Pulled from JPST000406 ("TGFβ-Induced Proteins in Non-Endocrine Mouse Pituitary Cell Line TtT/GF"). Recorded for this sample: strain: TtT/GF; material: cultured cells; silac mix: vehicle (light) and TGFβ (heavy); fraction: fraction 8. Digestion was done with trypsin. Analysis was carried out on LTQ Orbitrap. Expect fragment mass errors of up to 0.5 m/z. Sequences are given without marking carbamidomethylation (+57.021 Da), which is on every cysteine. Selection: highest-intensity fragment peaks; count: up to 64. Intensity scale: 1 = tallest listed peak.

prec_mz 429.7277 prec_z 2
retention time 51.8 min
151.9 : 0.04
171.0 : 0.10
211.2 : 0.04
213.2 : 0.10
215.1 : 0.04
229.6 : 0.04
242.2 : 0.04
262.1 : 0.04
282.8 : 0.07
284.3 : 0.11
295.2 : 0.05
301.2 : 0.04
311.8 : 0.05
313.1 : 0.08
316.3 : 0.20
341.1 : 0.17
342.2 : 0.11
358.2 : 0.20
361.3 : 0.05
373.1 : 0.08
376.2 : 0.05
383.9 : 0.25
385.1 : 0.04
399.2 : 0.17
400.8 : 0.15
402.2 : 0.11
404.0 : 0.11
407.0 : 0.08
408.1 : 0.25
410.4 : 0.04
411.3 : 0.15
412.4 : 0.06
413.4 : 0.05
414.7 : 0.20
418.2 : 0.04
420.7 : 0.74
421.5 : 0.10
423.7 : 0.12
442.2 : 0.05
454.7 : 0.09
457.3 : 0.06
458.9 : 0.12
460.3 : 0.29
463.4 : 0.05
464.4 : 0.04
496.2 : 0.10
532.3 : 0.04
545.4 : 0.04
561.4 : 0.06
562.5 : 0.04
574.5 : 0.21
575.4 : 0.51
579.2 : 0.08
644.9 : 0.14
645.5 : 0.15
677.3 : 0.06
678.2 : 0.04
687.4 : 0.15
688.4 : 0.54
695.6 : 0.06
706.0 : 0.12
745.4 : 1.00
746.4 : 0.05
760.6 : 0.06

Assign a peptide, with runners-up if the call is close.
IGLDFCK(+6.02)
Posterior probability: 0.99

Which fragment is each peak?
* 313.1 = y2
* 460.3 = y3
* 575.4 = y4
* 688.4 = y5
* 745.4 = y6
* 284.3 = b3
* 399.2 = b4
* 295.2 = y2-H2O
* 442.2 = y3-H2O
* 420.7 = precursor-H2O^2+
* 746.4 = y6 13C

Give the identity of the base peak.
You are looking at y6 at m/z 745.4, which corresponds to the last 6 residues (GLDFCK), charge 1+.

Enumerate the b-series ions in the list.
b3 and b4.

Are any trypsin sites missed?
None present.

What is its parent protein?
Putative ATP-dependent RNA helicase Pl10 (D1Pas1, P16381), residues 335 to 341; number of other genes with the same peptide: 2.